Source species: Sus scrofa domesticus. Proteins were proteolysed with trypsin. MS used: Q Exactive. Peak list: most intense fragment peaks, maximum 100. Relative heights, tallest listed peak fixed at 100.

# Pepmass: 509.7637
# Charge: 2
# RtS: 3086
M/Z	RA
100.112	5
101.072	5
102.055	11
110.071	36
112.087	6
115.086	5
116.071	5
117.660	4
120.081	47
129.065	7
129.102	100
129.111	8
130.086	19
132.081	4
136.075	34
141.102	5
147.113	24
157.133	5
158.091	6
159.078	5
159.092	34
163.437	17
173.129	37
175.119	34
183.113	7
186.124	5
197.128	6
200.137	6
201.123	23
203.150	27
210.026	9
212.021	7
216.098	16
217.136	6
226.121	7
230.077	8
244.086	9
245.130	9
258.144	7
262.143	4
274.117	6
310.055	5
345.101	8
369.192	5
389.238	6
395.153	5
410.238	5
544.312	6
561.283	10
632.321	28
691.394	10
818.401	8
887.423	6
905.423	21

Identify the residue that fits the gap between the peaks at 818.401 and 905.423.
The peaks are 87.022 apart, matching serine (S) with residue mass 87.032.

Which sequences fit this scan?
  ISWAGDLEK [high, 99%]

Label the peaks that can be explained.
- 129.10: y1-H2O
- 173.13: a2
- 159.09: imm. W
- 632.32: y6
- 147.11: y1
- 201.12: b2
- 905.42: y8
- 130.09: y1-NH3
- 102.06: imm. E
- 561.28: y5
- 818.40: y7
- 183.11: b2-H2O
- 258.14: y2-H2O
- 389.24: y3
- 887.42: y8-H2O
- 369.19: b3-H2O

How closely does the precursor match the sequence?
theoretical_mz=509.7638; error=-0.3 ppm.